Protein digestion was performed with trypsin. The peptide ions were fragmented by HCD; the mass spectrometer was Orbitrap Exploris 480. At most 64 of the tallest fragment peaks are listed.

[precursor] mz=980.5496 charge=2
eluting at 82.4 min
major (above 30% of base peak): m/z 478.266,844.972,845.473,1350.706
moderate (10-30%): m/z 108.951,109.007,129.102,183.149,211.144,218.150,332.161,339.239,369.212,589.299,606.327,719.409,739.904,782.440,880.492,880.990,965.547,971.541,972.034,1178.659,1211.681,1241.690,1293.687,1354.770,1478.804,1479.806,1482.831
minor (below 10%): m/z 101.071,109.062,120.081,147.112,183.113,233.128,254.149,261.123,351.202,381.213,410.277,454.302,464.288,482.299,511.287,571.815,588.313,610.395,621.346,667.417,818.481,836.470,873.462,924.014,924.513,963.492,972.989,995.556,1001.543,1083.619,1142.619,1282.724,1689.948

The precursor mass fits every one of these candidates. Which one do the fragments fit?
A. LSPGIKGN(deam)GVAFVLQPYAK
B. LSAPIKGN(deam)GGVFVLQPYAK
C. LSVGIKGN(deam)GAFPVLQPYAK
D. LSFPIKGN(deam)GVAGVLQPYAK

Answer: B
Matches (b and y ions) = 18 for A, 28 for B, 15 for C and 15 for D.

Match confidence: 99%
Identified fragments:
101.071  Imm-Q
120.081  Imm-F
129.102  y1-H2O
147.112  y1
183.113  b2-H2O
183.149  internal PI-CO
211.144  internal PI
218.150  y2
233.128  internal PY-CO
254.149  b3-H2O
261.123  internal PY
332.161  internal PYA
339.239  internal PIK
351.202  b4-H2O
369.212  b4
381.213  y3
410.277  internal APIK
454.302  a5
464.288  b5-H2O
478.266  y4
482.299  b5
511.287  internal PIKGN(deam)
571.815  b12++
589.299  y5-NH3
606.327  y5
610.395  b6
621.346  b13++
667.417  b7
719.409  y6
739.904  y14++
782.440  b8
818.481  y7
844.972  y16++
845.473  y16++ iso1
880.492  y17++
880.990  y17++ iso1
924.014  y18++
924.513  y18++ iso1
965.547  y8
971.541  precursor-H2O++
972.034  precursor-NH3++
995.556  b11
1142.619  b12
1178.659  y11
1241.690  b13
1293.687  y12
1350.706  y13
1354.770  b14
1478.804  y14
1479.806  y14 iso1
1482.831  b15